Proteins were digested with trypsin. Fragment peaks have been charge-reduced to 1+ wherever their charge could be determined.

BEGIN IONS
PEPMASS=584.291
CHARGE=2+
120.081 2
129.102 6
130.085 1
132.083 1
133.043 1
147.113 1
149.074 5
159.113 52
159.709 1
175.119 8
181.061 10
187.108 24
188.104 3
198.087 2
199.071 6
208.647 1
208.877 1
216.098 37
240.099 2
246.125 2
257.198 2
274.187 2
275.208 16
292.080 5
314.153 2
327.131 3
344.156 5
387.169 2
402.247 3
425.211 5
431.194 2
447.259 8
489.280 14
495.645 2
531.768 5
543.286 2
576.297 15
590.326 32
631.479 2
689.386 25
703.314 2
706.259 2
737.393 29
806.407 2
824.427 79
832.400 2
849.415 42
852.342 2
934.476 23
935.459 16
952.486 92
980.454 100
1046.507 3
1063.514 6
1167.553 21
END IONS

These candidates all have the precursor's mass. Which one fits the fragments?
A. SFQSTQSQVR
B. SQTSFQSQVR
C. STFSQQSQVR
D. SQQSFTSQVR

Best fit: D

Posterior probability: 0.99
Labelled peaks: 952.486 is y8 | 824.427 is y7 | 216.098 is b2 | 590.326 is y5 | 737.393 is y6 | 934.476 is y8-H2O | 935.459 is y8-NH3 | 489.280 is y4 | 175.119 is y1 | 1063.514 is y9-NH3 | 199.071 is b2-NH3 | 531.768 is y9-H2O^2 | 344.156 is b3 | 327.131 is b3-NH3 | 188.104 is a2 | 402.247 is y3 | 198.087 is b2-H2O | 274.187 is y2 | 120.081 is F immonium